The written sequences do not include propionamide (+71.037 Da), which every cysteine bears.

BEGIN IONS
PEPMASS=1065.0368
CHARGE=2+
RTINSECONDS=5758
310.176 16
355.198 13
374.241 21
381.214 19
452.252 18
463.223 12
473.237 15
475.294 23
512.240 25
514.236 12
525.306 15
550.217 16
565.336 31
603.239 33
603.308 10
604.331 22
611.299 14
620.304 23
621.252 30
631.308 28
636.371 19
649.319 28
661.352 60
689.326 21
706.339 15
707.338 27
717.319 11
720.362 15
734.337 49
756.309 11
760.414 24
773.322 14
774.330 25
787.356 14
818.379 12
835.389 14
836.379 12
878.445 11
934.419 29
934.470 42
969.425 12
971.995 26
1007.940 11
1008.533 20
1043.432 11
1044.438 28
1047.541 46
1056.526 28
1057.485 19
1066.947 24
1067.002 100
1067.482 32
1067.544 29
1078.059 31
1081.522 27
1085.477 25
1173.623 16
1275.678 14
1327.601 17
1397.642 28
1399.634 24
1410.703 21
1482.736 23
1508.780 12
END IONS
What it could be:
  SVTQGFSFN(+0.98)ILCVGETGIGK (moderate, 80%)
  SVTQGFSFNILCVGETGIGK at M+1 (very low, 20%)
A deamidated peptide is hard to tell from a heavier isotope of the unmodified one.
Protein match: Septin-8 (SEPTIN8, Q92599) | Location: 38-57 | Taxon: Homo sapiens
Annotation, taking the likeliest candidate: y4 374.241, y5 475.294, y6 604.331, y7 661.352, y8 760.414, y9 934.470, y10 1047.541, y12 1275.678, y18²⁺ 971.995, b5 473.237, b6 620.304, b7 707.338, b9 969.425, b7-H2O 689.326, p-NH3²⁺ 1056.526, int(SFN(+0.98)I) 463.223

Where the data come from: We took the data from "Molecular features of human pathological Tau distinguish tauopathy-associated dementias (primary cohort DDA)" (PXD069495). Organism of origin: Homo sapiens. Sample details: material: cerebral cortex; clinical group: chronic traumatic encephalopathy; extract: sarkosyl-insoluble fraction. Proteins were digested with trypsin. Acquired on timsTOF Pro.